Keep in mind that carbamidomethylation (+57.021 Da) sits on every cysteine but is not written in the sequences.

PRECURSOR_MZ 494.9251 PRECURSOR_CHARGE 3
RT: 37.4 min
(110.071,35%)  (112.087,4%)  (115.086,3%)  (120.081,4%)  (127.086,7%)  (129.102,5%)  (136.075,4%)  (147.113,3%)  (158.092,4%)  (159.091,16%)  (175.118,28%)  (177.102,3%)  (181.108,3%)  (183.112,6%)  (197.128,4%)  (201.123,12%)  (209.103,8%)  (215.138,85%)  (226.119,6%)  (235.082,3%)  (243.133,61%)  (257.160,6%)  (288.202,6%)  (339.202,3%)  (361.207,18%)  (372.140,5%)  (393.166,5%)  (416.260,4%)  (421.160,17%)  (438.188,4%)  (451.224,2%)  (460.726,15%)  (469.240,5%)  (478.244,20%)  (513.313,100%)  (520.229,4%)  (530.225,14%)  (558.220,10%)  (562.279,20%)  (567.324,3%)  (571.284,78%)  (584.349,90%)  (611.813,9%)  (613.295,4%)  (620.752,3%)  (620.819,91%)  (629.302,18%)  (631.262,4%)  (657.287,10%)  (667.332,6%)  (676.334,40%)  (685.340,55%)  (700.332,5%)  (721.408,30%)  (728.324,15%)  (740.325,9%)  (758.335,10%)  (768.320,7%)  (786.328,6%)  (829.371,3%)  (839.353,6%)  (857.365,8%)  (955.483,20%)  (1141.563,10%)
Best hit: IEVWD[Dehydrated]HHAPQLR [probable, 90%]
Modified residues: dehydration on D5 | Formula: C68H99N21O17 | Precursor error: +0.5 ppm | Backbone bonds with an ion: 10 of 11 | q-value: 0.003 | Stretches of unproven order: D5-H6
Annotated peaks: 513.31 [y4], 620.82 [y10(2+)], 584.35 [y5], 215.14 [a2], 571.28 [y9(2+)], 243.13 [b2], 685.34 [y11(2+)], 676.33 [y11-H2O(2+)], 110.07 [Imm-H], 721.41 [y6], 175.12 [y1], 562.28 [y9-H2O(2+)], 955.48 [y8], 478.24 [y8(2+)], 361.21 [y6(2+)], 421.16 [int WD[Dehydrated]H], 159.09 [Imm-W], 558.22 [int WD[Dehydrated]HH], 1141.56 [y9], 611.81 [y10-H2O(2+)], 209.10 [int HA], 288.20 [y2], 226.12 [int PQ], 257.16 [y4(2+)], 372.14 [int D[Dehydrated]HH], 469.24 [y8-H2O(2+)], 416.26 [y3], 158.09 [y1-NH3], 520.23 [int VWD[Dehydrated]H], 112.09 [Imm-R-NH3], 235.08 [int D[Dehydrated]H], 567.32 [y5-NH3], 181.11 [int HA-CO], 339.20 [int PQL]

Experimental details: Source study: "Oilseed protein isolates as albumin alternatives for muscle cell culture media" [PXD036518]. Experimental condition: organism: Brassica napus; material: rapeseed protein isolate; extract: alkaline extraction, acid precipitation, soluble at pH 7.2, ultrafiltration 3 kDa. Proteolysis was carried out with trypsin. Precursors were fragmented using HCD; instrument: Orbitrap Exploris 480.